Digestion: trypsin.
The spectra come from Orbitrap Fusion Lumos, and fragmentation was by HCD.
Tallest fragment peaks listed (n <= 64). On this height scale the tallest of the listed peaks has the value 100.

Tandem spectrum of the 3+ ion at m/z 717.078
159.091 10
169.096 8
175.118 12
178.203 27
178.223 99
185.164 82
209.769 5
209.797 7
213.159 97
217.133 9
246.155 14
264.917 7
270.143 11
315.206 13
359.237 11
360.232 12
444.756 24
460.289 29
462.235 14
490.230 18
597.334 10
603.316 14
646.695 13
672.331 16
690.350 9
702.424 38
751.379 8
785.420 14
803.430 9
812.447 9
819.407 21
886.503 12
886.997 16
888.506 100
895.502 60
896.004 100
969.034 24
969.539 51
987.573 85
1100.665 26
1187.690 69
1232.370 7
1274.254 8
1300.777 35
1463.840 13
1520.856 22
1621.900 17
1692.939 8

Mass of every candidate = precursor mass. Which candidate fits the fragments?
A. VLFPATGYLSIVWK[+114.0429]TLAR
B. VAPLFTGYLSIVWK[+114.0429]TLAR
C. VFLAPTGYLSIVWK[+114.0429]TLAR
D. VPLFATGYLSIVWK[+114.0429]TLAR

Selected: A, VLFPATGYLSIVWK[+114.0429]TLAR.

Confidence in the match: firm, 99%
Matched peaks: 175.118 = y1+ | 246.155 = y2+ | 359.237 = y3+ | 460.289 = y4+ | 702.424 = y5+ | 888.506 = y6+ | 444.756 = y6++ | 987.573 = y7+ | 1100.665 = y8+ | 1187.690 = y9+ | 1300.777 = y10+ | 1463.840 = y11+ | 1520.856 = y12+ | 1621.900 = y13+ | 1692.939 = y14+ | 895.502 = y15++ | 597.334 = y15+++ | 969.034 = y16++ | 213.159 = b2+ | 360.232 = b3+ | 896.004 = b15++ | 886.503 = y15-H2O++ | 886.997 = b15-H2O++ | 185.164 = a2+ | 169.096 = int. PA | 270.143 = int. PAT | 490.230 = int. PATGY | 603.316 = int. PATGYL | 159.091 = imm. W | 969.539 = y16++ isotope